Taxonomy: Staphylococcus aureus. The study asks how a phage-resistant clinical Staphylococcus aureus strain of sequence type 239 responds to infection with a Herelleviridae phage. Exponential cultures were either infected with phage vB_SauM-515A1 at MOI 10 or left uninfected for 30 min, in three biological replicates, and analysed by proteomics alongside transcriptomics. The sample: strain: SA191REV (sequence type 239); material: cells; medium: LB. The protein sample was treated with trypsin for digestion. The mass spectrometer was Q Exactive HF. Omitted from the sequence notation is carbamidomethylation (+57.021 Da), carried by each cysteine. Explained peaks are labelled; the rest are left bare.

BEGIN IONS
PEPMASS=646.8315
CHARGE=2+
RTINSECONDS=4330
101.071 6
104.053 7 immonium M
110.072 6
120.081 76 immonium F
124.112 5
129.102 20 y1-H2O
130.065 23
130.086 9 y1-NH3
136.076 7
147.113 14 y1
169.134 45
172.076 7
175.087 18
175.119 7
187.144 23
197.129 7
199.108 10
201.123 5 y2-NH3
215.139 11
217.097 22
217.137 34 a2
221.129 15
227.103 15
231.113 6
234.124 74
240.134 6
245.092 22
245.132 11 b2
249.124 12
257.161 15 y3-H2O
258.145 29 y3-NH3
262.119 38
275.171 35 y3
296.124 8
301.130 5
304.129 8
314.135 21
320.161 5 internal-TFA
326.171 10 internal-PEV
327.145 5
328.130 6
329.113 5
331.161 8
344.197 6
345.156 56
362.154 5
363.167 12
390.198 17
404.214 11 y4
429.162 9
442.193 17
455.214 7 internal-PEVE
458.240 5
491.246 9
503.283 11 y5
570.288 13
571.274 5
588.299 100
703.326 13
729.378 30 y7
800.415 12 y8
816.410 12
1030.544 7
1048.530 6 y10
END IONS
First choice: IMTFAPEVEGAK, secure, 98%
PTMs: none
Molecular formula: C58H93N13O18S
Explained intensity: 32%
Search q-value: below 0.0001
Precursor neutral mass: 1291.648 Da
Probable co-eluting peptide: NFTIIDPTDQK [z=2] - b2 262.119, b3 363.167, y3 390.198, y4 491.246, y5 588.299, y6 703.326, y7 816.410, y9 1030.544